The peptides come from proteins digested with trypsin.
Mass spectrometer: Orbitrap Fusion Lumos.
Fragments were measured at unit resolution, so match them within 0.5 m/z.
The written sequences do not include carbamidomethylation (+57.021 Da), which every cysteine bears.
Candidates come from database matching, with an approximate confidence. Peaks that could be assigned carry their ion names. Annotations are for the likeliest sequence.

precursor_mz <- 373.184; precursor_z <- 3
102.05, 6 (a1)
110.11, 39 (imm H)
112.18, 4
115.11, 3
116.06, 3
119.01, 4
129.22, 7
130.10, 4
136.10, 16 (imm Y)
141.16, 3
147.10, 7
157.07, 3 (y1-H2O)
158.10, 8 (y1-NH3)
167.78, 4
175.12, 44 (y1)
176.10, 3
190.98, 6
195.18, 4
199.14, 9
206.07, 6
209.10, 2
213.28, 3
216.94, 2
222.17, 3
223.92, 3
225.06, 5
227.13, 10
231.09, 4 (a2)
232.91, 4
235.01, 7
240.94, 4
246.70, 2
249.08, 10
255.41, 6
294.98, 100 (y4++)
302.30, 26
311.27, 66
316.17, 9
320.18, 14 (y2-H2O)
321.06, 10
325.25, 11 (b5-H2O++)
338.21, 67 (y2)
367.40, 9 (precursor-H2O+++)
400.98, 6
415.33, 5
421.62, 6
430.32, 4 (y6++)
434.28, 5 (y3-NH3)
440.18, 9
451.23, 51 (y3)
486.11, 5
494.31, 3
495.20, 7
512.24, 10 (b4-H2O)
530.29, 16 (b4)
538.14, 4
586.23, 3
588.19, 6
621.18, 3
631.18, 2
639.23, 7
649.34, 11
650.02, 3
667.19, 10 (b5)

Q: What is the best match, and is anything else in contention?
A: EERDHLYR
Certainty: secure

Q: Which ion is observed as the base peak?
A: You are looking at y4++ at m/z 294.98, which corresponds to the last 4 residues (HLYR), charge 2+.

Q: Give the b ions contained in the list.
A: b4 and b5.